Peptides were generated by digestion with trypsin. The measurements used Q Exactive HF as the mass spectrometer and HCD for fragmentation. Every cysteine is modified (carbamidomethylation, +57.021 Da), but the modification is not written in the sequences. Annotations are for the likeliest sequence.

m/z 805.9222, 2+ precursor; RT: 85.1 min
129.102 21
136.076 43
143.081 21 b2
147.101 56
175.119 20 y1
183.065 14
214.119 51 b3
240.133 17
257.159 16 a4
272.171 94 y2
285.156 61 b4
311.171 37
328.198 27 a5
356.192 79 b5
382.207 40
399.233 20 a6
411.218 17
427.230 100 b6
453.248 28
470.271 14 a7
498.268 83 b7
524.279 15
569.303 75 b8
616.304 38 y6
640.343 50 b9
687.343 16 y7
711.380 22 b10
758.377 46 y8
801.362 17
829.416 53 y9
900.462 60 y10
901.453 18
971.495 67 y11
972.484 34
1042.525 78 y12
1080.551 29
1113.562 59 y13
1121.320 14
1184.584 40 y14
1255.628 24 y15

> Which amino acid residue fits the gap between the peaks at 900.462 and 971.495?
The observed gap, 71.033, agrees with the residue mass of alanine (A), 71.037.

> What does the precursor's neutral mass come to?
1609.830 Da, which is the difference m/z − 1.00728 multiplied by 2.

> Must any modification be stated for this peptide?
No reportable modification.

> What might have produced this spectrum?
AAAAAAAAAAAAAAGASEPR (confidence 90%)

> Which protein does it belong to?
Cilia- and flagella-associated protein 74 (CFAP74, D4P3R7), residues 1740 to 1759.

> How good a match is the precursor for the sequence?
By calculation the m/z is 805.9159, which means an error of +7.8 ppm.

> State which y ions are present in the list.
y1, y2, y6, y7, y8, y9, y10, y11, y12, y13, y14 and y15.

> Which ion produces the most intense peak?
The signal at m/z 427.230 is annotated b6: the first 6 residues (AAAAAA), charge 1+.